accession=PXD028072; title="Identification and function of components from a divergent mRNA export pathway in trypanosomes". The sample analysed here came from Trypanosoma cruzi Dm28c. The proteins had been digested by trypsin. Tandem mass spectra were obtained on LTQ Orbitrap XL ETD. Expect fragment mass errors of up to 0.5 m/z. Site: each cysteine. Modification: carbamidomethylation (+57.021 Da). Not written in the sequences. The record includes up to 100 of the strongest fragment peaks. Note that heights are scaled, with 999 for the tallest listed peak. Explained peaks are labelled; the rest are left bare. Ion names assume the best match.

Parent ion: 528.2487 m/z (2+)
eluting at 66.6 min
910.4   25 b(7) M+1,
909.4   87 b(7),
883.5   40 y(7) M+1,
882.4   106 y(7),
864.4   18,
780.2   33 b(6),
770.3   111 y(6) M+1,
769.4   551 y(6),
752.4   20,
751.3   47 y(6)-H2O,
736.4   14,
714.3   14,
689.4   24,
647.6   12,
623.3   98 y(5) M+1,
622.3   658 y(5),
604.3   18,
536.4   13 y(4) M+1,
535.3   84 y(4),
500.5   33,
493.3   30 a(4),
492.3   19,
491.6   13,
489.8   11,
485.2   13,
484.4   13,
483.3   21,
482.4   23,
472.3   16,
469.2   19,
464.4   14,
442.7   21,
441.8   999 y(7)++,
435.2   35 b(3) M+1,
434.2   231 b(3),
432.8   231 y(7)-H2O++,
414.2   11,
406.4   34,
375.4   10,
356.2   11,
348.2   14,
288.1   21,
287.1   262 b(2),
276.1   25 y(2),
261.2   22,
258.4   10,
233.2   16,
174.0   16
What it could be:
#1 (ac)-MLFSCVEK, 99%
Intensity explained: 88%
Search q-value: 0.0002
Observed mass: 1054.483 Da
Order taken from the database: C5-V6